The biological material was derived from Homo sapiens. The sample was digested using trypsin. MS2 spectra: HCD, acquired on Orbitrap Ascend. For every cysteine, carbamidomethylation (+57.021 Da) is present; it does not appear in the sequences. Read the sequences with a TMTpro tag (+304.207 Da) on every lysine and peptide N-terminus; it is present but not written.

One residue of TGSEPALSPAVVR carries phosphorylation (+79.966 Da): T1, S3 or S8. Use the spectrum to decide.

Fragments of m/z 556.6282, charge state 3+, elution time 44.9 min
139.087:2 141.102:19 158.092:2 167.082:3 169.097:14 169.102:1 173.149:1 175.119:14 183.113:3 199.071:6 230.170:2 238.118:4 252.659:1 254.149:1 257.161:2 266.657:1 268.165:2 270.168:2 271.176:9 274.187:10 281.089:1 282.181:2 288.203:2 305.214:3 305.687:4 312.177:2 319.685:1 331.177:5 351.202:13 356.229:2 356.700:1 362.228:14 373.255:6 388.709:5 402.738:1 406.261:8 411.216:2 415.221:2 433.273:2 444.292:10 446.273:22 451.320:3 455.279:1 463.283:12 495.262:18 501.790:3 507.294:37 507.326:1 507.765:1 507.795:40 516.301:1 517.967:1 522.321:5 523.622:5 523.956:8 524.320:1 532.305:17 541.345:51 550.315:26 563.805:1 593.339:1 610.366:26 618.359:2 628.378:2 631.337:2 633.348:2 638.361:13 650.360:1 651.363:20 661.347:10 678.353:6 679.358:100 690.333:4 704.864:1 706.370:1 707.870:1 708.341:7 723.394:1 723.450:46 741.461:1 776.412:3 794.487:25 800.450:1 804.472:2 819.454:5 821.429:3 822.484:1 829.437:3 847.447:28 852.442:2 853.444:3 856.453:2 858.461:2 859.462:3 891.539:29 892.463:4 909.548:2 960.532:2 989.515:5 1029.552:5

The site is S8, and the peptide is written TGSEPALS[Phospho]PAVVR. Placement on S8 fits b3 at 550.315, b4 at 679.358 and b6 at 847.447; placement on S3 does not. The signal assigned to b3 at 550.315, b4 at 679.358 and b6 at 847.447 is compatible with S8 and not with T1.

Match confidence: near certain, 99%
Assigned peaks:
y1 175.119
y2 274.187
y3 373.255
y4 444.292
y5 541.345
y5^2 271.176
y6 708.341
y7 821.429
y7^2 411.216
y8 892.463
y9 989.515
y9^2 495.262
b1 406.261
b2 463.283
b3 550.315
b4 679.358
b5 776.412
b6 847.447
b7 960.532
y1-NH3 158.092
y2-NH3 257.161
y3-NH3 356.229
y5-NH3 524.320
y6-H3PO4 610.366
y6-H2O 690.333
y6-H3PO4^2 305.687
y7-H3PO4 723.450
y7-H3PO4^2 362.228
y8-H3PO4 794.487
y9-H3PO4 891.539
y9-H3PO4^2 446.273
b3-H2O 532.305
b4-H2O 661.347
b6-H2O 829.437
b8-H3PO4 1029.552
a3 522.321
a4 651.363
a6 819.454
internal PA-CO 141.102
internal PA 169.097
internal PAV 268.165
internal LS[Phospho] 281.089
internal PAL 282.181
intact tag 305.214